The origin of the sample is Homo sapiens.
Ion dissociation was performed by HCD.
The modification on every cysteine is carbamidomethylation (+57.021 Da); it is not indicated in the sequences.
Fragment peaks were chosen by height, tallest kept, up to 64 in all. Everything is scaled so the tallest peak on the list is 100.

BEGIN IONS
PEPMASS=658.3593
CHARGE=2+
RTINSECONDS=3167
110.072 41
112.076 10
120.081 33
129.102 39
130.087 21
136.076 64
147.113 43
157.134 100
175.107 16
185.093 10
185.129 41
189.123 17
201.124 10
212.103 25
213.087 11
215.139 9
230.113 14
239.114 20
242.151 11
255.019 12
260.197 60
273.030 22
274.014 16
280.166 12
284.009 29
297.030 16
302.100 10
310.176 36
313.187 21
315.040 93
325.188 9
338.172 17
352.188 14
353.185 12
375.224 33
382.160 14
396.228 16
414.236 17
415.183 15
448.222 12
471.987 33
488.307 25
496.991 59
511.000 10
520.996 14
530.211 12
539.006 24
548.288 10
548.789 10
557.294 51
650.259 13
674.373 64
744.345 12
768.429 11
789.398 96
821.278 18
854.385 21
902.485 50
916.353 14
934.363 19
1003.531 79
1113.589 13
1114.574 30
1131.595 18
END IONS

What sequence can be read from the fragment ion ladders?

Neutral mass 1314.704 Da (precursor m/z 658.3593, 2+).

Reading the y ions from the C-terminus, with water plus a proton (19.018) as the start:
y1 147.113: +128.095 = K
y2 260.197: +113.084 = L/I
y3 375.224: +115.027 = D
y4 488.307: +113.083 = L/I
y ion 674.373: +186.066 = a gap that may be W, or A + D, or E + G (this step gives no order)
y ion 789.398: +115.025 = D
y ion 902.485: +113.087 = L/I
y ion 1003.531: +101.046 = T
y ion 1131.595: +128.064 = Q
Final y -> MH+: 184.12 = a gap that may be A + L/I (this step gives no order)

b series (read from the N-terminus; start 1.007, a proton):
b2 185.129: +184.122 = a gap that may be A + L/I (this step gives no order)
b3 313.187: +128.058 = Q
b4 414.236: +101.049 = T

Combined: (184.122 Da)QTLD(186.066 Da)LDLK. These steps give only the mass of each gap. Any L could be I.

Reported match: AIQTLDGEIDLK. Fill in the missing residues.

AI accounts for the 184.122 gap (calc. 184.121).
GE accounts for the 186.066 gap (calc. 186.064).
Peptide mass: 1314.703 Da (calculated).

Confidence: firm, 99%
Identified fragments:
129.102 y1-H2O
130.087 y1-NH3
147.113 y1
157.134 a2
185.129 b2
212.103 internal-QT-H2O
215.139 internal-TL
230.113 internal-QT
242.151 internal-IQ
260.197 y2
302.100 internal-DGE
313.187 b3
375.224 y3
396.228 b4-H2O
414.236 b4
415.183 internal-LDGE
488.307 y4
557.294 y10-H2O^2
674.373 y6
789.398 y7
902.485 y8
1003.531 y9
1113.589 y10-H2O
1114.574 y10-NH3
1131.595 y10